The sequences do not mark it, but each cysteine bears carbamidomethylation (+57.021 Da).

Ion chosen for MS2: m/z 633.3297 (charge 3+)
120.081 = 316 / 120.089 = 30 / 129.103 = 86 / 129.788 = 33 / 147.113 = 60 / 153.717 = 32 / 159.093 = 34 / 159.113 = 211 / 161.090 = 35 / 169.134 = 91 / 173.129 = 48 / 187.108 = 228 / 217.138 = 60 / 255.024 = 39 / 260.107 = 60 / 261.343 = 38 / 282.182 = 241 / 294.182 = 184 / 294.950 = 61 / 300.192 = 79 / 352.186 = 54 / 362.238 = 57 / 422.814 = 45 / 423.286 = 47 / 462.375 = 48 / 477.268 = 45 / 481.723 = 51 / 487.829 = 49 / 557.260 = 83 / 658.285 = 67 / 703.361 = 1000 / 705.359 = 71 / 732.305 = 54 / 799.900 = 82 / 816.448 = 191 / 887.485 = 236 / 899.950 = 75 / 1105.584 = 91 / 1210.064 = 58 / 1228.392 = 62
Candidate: VSLMQSFAFALPEDSKK
Chance of being right: 99%
Modified residues: none
Precursor mass error: +0.9 ppm
Intensity explained: 72%
Bonds covered: 10 of 16
Source protein: Cytochrome P450 2U1 (CYP2U1, Q7Z449)
Position in protein: 505-521
Organism: Homo sapiens
Residues the ladder does not order: M4-F7, A8-F9, P12-E13, S15-K16
Ions assigned: y1 at 147.113 | y3 at 362.238 | y4 at 477.268 | y6 at 703.361 | y6²⁺ at 352.186 | y7 at 816.448 | y8 at 887.485 | y10 at 1105.584 | y14²⁺ at 799.900 | y16²⁺ at 899.950 | b2 at 187.108 | b3 at 300.192 | y1-H2O at 129.103 | b3-H2O at 282.182 | a2 at 159.113 | internal MQ at 260.107 | internal PEDSK at 557.260 | imm(F) at 120.081

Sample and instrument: Source organism: Homo sapiens. Precursor fragmentation: HCD.